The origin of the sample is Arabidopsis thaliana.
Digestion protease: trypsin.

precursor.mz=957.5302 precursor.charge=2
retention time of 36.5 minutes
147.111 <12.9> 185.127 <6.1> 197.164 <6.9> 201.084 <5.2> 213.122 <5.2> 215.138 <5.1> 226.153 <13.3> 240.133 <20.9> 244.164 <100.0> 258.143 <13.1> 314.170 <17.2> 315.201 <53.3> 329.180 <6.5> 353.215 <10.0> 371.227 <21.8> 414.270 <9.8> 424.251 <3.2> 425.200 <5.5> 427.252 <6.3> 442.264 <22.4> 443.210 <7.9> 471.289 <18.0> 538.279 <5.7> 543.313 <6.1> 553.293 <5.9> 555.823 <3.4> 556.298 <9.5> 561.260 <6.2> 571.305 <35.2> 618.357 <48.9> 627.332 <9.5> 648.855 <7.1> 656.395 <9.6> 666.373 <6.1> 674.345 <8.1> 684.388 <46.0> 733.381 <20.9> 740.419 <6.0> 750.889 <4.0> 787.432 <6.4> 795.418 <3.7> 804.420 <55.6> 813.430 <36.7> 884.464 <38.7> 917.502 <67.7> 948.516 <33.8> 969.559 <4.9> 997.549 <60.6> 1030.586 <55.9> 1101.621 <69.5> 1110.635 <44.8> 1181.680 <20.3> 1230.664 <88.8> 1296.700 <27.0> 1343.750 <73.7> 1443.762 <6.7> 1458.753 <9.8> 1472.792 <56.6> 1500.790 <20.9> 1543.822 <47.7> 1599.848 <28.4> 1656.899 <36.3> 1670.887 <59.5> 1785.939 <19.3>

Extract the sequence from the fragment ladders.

The neutral mass calculated from the precursor m/z 957.5302 and charge 2+ is 1913.046 Da.

y series read C-terminus first; origin at water plus a proton (19.018):
y1 147.111: +128.093 = K
y2 244.164: +97.053 = P
y3 315.201: +71.037 = A
y4 414.270: +99.069 = V
y5 471.289: +57.019 = G
y6 618.357: +147.068 = F
y7 733.381: +115.024 = D
y8 804.420: +71.039 = A
y9 917.502: +113.082 = L/I
y10 1030.586: +113.084 = L/I
y11 1101.621: +71.035 = A
y12 1230.664: +129.043 = E
y13 1343.750: +113.086 = L/I
y14 1472.792: +129.042 = E
y15 1543.822: +71.030 = A
y16 1656.899: +113.077 = L/I
y17 1785.939: +129.040 = E
Beyond the last y ion, up to the whole peptide (MH+): 128.11 = K

b fragments, read from the N-terminus, starting with one proton (1.007):
b2 258.143: +257.136 = a gap (could be A + W, or E + K, or R + T, in either order)
b3 371.227: +113.084 = L/I
b4 442.264: +71.037 = A
b5 571.305: +129.041 = E
b6 684.388: +113.083 = L/I
b7 813.430: +129.042 = E
b8 884.464: +71.034 = A
b9 997.549: +113.085 = L/I
b10 1110.635: +113.086 = L/I
b11 1181.680: +71.045 = A
b12 1296.700: +115.020 = D
b13 1443.762: +147.062 = F
b14 1500.790: +57.028 = G
b15 1599.848: +99.058 = V
b16 1670.887: +71.039 = A
Going from the last b ion to the whole peptide (MH+ minus water): 225.16 = a gap (could be K + P, in either order)

Matched peptide: KELAELEALLADFGVAPK. Calculated mass: 1913.051 Da. Caveat: nothing in these steps tells L from I.

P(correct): 99%
Ion assignments: 244.16 y2, 1230.66 y12, 1343.75 y13, 1101.62 y11, 917.50 y9, 997.55 b9, 1670.89 b16, 1472.79 y14, 1030.59 y10, 804.42 y8, 315.20 y3, 618.36 y6, 1543.82 y15, 684.39 b6, 1110.64 b10, 884.46 b8, 813.43 b7, 1656.90 y16, 571.31 b5, 948.52 precursor-H2O^2, 1599.85 b15, 1296.70 b12, 442.26 b4, 371.23 b3, 1500.79 b14, 733.38 y7, 240.13 b2-H2O, 1181.68 b11, 1785.94 y17, 471.29 y5, 314.17 ELA internal, 226.15 y2-H2O, 258.14 b2, 147.11 y1, 353.22 b3-H2O, 414.27 y4, 656.40 a6, 443.21 ELAE internal, 648.86 b12^2, 1443.76 b13, 427.25 LAEL internal, 666.37 b6-H2O, 185.13 LA internal, 543.31 a5, 553.29 b5-H2O, 201.08 AE internal, 969.56 a9, 750.89 b14^2, 795.42 b7-H2O, 555.82 b10^2, 424.25 b4-H2O